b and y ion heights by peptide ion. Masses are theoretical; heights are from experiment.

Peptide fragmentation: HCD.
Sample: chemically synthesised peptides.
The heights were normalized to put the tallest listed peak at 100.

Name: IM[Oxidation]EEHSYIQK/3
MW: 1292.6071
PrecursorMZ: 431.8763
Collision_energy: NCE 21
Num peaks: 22
147.113 6 y1
261.127 7 b2
275.171 2 y2
319.679 1 y5++
328.639 11 b5++
372.155 4 b6++
388.208 4 y6++
388.255 3 y3
390.169 2 b3
452.730 5 y7++
453.687 4 b7++
510.229 2 b8++
517.251 30 y8++
519.212 2 b4
551.319 4 y4
574.258 2 b9++
590.769 100 y9++
638.351 11 y5
656.271 1 b5
775.410 1 y6
906.366 4 b7
1019.450 2 b8

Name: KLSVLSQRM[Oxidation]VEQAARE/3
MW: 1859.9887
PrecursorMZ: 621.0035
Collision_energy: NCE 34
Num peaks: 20
148.060 12 y1
242.186 16 b2
329.218 4 b3
375.199 4 y3
428.287 2 b4
446.236 4 y4
553.275 2 y9++
574.294 12 y5
617.304 4 y10++
644.358 2 b11++
660.820 16 y11++
703.337 6 y6
717.362 22 y12++
766.896 12 y13++
779.424 35 b14++
802.405 14 y7
810.412 100 y14++
866.954 43 y15++
912.562 2 b8
949.441 2 y8

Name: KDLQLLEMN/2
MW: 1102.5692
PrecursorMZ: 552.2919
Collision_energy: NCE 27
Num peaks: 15
133.061 100 y1
244.129 8 b2
264.101 51 y2
356.224 9 b6++
357.213 7 b3
393.144 11 y3
420.745 6 b7++
485.272 17 b4
486.265 7 b8++
506.228 12 y4
598.356 32 b5
619.312 8 y5
711.440 39 b6
840.483 71 b7
971.523 55 b8